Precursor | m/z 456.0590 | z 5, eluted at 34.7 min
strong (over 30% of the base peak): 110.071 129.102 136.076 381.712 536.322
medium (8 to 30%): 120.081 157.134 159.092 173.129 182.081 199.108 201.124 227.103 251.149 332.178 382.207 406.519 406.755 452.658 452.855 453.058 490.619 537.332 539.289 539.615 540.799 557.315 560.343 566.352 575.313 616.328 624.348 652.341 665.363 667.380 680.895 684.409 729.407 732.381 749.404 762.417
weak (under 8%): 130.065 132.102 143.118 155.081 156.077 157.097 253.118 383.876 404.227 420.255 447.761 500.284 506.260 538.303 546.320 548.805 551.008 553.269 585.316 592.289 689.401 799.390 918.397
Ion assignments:
y4 536.322
y5 +E 665.363
y6 +P 762.417
y6^2 381.712
y9^2 +HLH 575.313
y9^3 383.876
y13^3 539.289
b2^2 +KK 129.102
b11^2 689.401
b10-NH3^2 624.348
b11-NH3^2 680.895
p-NH3^5 452.658
int LS-CO 173.129
int PE-CO 199.108
int LS 201.124
int PE 227.103
int IH 251.149
H immonium 110.071
Y immonium 136.076
p-NH3^5 13C 452.855
p-NH3^5 13C2 453.058
Match: KKYKLSEIHHLHPEYVRV, probability 0.90
PTMs: none; Formula: C106H166N30O26; Share of listed intensity explained: 55%; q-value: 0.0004; Source protein: Zinc finger CCCH-type antiviral protein 1 (ZC3HAV1, Q7Z2W4); Species: Homo sapiens; Observed mass: 2275.259 Da

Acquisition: Species in the dataset: Escherichia coli and Homo sapiens. Conditions of this sample: strain: A549; material: cells. The peptides were measured without protease digestion. The spectra come from Orbitrap Exploris 480, and fragmentation was by HCD.